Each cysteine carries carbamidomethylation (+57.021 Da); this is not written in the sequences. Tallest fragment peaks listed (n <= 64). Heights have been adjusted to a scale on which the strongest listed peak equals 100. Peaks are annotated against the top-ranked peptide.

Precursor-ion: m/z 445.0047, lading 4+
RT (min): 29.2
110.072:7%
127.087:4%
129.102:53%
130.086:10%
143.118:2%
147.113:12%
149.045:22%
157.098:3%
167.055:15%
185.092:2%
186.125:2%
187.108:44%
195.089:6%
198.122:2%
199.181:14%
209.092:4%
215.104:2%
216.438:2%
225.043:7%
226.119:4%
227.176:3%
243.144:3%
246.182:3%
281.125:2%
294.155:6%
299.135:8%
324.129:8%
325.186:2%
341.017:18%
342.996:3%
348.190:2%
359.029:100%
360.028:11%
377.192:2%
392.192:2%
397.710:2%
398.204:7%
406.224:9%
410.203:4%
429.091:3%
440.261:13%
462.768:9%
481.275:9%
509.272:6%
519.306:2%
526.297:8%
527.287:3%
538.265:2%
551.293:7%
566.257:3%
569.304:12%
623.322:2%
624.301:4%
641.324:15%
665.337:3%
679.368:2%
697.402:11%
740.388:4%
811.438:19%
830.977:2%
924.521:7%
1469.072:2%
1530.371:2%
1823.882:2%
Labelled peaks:
147.113: y1+ +K
246.182: y2+ +V
440.261: y4+ +GH
569.304: y5+ +E
697.402: y6+ +K
811.438: y7+ +N
406.224: y7++
924.521: y8+ +I
462.768: y8++
519.306: y9++ +L
215.104: b2+ +DV
527.287: b5+ +KPS
641.324: b6+ +N
740.388: b7+ +V
129.102: y1-H2O+
130.086: y1-NH3+
551.293: y5-H2O+
397.710: y7-NH3++
325.186: b3-H2O+
509.272: b5-H2O+
623.322: b6-H2O+
624.301: b6-NH3+
187.108: a2+
281.125: int PSN-H2O
294.155: int GHV
299.135: int PSN
324.129: int EGH
398.204: int PSNV
110.072: H immonium
Matches:
1. DVKPSNVLINKEGHVK (firm, 99%)
Modifications: none
Precursor error: +0.2 ppm
Explained intensity: 51%
Cleavages seen: 11 of 15
Taxon: Homo sapiens

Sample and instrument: Taxonomy: Homo sapiens. Recorded for this sample: material: peripheral blood mononuclear cells; treatment: untreated control; extract: cytoplasmic proteins; method: LC-MS/MS, Q Exactive. The proteins underwent trypsin digestion. The data were collected using HCD fragmentation.